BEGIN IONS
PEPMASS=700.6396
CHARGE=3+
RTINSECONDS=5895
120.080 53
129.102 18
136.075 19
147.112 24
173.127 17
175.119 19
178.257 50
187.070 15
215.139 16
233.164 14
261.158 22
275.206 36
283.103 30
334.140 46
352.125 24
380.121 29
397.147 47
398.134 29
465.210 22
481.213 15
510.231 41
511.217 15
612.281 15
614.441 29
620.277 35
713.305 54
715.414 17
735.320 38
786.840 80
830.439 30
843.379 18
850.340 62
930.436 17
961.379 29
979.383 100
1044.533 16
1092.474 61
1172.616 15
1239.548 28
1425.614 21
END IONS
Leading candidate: EGNNLFGEFLEDDDDDKK
Reliability: 99%
Close rivals: none found
PTMs: none
Chemical formula: C89H130N22O37
Error: +0.1 ppm
Intensity explained: 72%
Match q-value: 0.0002
Precursor neutral mass: 2098.897 Da
Order not fixed by the main ion series: E1-G2, G7-E8
Peaks accounted for: imm F (120.080); y(1)-H2O+ (129.102); y(1)+ (147.112); b(2)+ (187.070); LF-CO internal (233.164); LF internal (261.158); y(2)+ (275.206); b(3)-H2O+ (283.103); FGE internal (334.140); b(4)-H2O+ (397.147); b(4)-NH3+ (398.134); b(5)-H2O+ (510.231); b(5)-NH3+ (511.217); y(5)+ (620.277); y(12)++ (713.305); y(6)+ (735.320); y(13)++ (786.840); y(14)++ (843.379); y(7)+ (850.340); y(8)-H2O+ (961.379); y(8)+ (979.383); y(9)+ (1092.474); y(10)+ (1239.548); y(12)+ (1425.614)

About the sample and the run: The sample: organism: Saccharomyces cerevisiae. Cleaved with trypsin. Fragmentation technique: HCD.